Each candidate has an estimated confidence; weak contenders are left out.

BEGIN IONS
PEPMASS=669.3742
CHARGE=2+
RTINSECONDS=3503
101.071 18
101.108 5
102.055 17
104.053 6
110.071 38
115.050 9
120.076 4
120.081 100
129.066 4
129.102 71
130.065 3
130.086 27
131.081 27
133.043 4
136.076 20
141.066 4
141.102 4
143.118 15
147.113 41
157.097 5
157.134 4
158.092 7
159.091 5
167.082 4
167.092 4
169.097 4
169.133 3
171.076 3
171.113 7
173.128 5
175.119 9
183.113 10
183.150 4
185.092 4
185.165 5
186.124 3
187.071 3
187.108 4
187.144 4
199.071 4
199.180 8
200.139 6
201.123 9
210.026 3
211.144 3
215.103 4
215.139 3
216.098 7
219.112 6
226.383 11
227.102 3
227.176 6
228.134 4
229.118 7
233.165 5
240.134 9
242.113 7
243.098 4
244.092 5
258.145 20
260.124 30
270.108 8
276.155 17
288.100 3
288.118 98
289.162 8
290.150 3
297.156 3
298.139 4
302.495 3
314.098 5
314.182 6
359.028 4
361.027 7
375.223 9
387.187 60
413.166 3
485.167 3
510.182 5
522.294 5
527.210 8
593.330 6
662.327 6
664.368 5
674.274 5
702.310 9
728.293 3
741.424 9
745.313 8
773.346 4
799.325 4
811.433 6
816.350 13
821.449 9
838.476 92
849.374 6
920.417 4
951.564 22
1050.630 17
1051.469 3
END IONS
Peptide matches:
1. (cam)-TEVIPPLIENR, 50%
2. TE(cam)VIPPLIENR, 25%
Measured neutral mass: 1336.734 Da
Assigned peaks (top candidate): {"y1": 175.12, "y2": 289.16, "y6": 741.42, "y7": 838.48, "y8": 951.56, "y9": 1050.63, "b2": 288.12, "b3": 387.19, "y1-NH3": 158.09, "y7-NH3": 821.45, "b2-H2O": 270.11, "a1": 131.08, "a2": 260.12, "internal-PPLIEN": 664.37, "immonium E": 102.06}

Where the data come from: Sample species: Homo sapiens. Sample conditions: material: Achilles tendon biopsy; clinical group: acute Achilles tendon rupture; method: C18 nanoLC, Q Exactive HF, data-dependent HCD. Proteolytic enzyme: trypsin. Frag. method: HCD.